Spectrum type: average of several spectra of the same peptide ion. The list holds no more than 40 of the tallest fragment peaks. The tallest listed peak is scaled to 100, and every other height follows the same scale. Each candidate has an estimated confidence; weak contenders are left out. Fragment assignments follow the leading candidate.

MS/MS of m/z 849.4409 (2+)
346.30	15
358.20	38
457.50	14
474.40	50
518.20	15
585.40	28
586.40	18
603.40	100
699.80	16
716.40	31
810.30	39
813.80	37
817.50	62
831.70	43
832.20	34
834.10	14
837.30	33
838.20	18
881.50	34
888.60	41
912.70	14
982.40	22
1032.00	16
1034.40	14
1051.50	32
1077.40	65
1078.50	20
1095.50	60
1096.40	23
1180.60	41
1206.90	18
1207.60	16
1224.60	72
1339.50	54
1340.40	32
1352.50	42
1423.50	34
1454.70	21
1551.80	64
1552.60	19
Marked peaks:
y3	346.30
y4	474.40
y5	603.40
y6	716.40
y7	817.50
y8	888.60
y9	1051.50
y10	1180.60
b5	518.20
b7	810.30
b8	881.50
b9	982.40
b10	1095.50
b11	1224.60
b12	1352.50
b13	1423.50
b14	1551.80
y5-H2O	585.40
y9-NH3	1034.40
b10 iso1	1096.40
Best match: GYALIEYATLEQAQK
Confidence: very strong, 99%
Formula: C77H120N18O25 | Backbone bonds with an ion: 10 of 14 | From protein: Uncharacterized RNA-binding protein C23A1.09 (SPAC23A1.09, O42847) | Protein positions: 52-66 | Protein's organism: Schizosaccharomyces pombe

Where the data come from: Species: Schizosaccharomyces pombe. The spectra were recorded with CID fragmentation. Low-resolution MS/MS; allow 0.5 m/z on fragment masses.